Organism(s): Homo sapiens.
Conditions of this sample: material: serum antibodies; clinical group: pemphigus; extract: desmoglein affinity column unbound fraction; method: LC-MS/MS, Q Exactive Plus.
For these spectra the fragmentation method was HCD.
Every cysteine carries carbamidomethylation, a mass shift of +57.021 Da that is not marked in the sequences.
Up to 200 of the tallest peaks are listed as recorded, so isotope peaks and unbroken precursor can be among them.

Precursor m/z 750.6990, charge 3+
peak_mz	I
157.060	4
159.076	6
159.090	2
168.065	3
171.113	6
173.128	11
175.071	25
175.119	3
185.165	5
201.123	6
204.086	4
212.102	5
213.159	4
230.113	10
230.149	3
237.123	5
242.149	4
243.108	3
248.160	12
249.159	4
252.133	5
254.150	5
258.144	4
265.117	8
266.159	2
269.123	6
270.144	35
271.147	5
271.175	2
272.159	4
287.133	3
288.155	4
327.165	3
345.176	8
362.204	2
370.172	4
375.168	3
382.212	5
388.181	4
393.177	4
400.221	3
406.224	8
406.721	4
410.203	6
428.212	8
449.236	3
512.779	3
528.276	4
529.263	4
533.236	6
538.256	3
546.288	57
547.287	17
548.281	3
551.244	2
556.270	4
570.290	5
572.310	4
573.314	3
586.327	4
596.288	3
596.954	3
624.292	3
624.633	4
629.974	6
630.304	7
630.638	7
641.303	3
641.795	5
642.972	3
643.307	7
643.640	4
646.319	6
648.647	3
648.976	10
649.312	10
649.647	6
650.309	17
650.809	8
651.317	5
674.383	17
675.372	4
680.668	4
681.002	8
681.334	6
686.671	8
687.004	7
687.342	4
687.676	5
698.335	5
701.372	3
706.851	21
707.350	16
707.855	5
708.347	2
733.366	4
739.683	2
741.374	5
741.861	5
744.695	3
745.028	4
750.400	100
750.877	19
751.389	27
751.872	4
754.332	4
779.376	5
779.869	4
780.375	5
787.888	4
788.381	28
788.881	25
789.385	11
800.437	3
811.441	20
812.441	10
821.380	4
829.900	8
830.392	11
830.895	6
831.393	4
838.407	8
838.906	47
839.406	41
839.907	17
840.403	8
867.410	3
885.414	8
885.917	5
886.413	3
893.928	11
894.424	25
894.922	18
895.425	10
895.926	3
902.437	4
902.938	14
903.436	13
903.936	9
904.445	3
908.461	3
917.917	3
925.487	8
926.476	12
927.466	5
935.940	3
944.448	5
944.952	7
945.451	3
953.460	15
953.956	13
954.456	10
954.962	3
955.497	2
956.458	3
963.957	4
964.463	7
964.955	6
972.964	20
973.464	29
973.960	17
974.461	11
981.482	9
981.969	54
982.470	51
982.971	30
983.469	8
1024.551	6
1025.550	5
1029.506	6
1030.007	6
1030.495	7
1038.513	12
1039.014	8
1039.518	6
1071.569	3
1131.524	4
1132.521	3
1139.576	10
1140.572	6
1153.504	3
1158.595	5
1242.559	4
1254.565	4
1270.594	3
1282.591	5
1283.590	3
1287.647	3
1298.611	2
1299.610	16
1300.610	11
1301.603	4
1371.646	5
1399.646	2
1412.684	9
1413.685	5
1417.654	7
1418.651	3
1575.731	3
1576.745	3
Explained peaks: 157.06 b2-H2O, 159.08 internal GT, 171.11 internal LG, 173.13 internal SL-CO, 175.07 b2, 201.12 internal SL, 212.10 internal TQ-H2O, 230.11 internal TQ, 230.15 y2-H2O, 237.12 internal TY-CO, 248.16 y2, 254.15 internal LGT-H2O, 258.14 internal SLG, 265.12 internal TY, 266.16 internal HK, 269.12 internal GTQ-H2O, 270.14 b3-H2O, 271.15 b3-H2O 13C, 272.16 internal LGT, 287.13 internal GTQ, 288.16 b3, 327.17 b4-H2O, 345.18 b4, 362.20 y3, 375.17 internal QTY-H2O, 388.18 internal GTQT, 393.18 internal QTY, 400.22 internal LGTQ, 406.22 y7 2+, 428.21 b5-H2O, 449.24 y4, 512.78 y9 2+, 528.28 y5-H2O, 529.26 y5-NH3, 546.29 y5, 547.29 y5 13C, 556.27 b6-H2O, 570.29 y10 2+, 641.30 y11-H2O 2+, 641.80 y11-NH3 2+, 650.31 y11 2+, 650.81 y11 2+ 13C, 674.38 y6, 698.34 y12-NH3 2+, 706.85 y12 2+, 707.35 y12 2+ 13C, 707.86 y12 2+ 13C2, 744.70 prec-H2O 3+, 745.03 prec-H2O 3+ 13C, 779.38 y13-H2O 2+, 788.38 y13 2+, 788.88 y13 2+ 13C, 789.39 y13 2+ 13C2, 811.44 y7, 812.44 y7 13C, 829.90 y14-H2O 2+, 830.39 y14-NH3 2+, 830.90 y14-NH3 2+ 13C, 831.39 y14-NH3 2+ 13C2, 838.91 y14 2+, 839.41 y14 2+ 13C, 839.91 y14 2+ 13C2, 840.40 y14 2+ 13C3, 893.93 y15-H2O 2+, 894.42 y15-NH3 2+, 894.92 y15-NH3 2+ 13C, 895.43 y15-NH3 2+ 13C2, 895.93 y15-NH3 2+ 13C3, 902.94 y15 2+, 903.44 y15 2+ 13C, 903.94 y15 2+ 13C2, 904.45 y15 2+ 13C3, 908.46 y8-NH3, 925.49 y8, 935.94 b17-H2O 2+, 944.45 y16-H2O 2+, 944.95 b17 2+, 945.45 b17 2+ 13C, 953.46 y16 2+, 953.96 y16 2+ 13C, 954.46 y16 2+ 13C2, 954.96 y16 2+ 13C3, 972.96 y17-H2O 2+, 973.46 y17-NH3 2+, 973.96 y17-NH3 2+ 13C, 974.46 y17-NH3 2+ 13C2, 981.97 y17 2+, 982.47 y17 2+ 13C, 982.97 y17 2+ 13C2, 983.47 y17 2+ 13C3, 1024.55 y9, 1025.55 y9 13C, 1029.51 y18-H2O 2+, 1030.01 y18-H2O 2+ 13C, 1038.51 y18 2+, 1039.01 y18 2+ 13C, 1039.52 y18 2+ 13C2, 1139.58 y10, 1140.57 y10 13C, 1282.59 y11-NH3, 1283.59 y11-NH3 13C, 1299.61 y11, 1300.61 y11 13C, 1301.60 y11 13C2, 1412.68 y12, 1413.69 y12 13C
Sequences that fit:
1) SSLGTQTYICN[Deamidated]VNHKPSNTK 90%
2) SSLGTQTYICNVN[Deamidated]HKPSNTK 5%
The doubt is over which residue is modified.
PTMs: deamidation on N11 | Molecular formula: C94H152N28O34S | Precursor mass error: +0.2 ppm | Intensity explained: 68% | Bond coverage: 17 of 19 | Observed mass: 2249.075 Da | Residues whose order the peaks leave open: T19-K20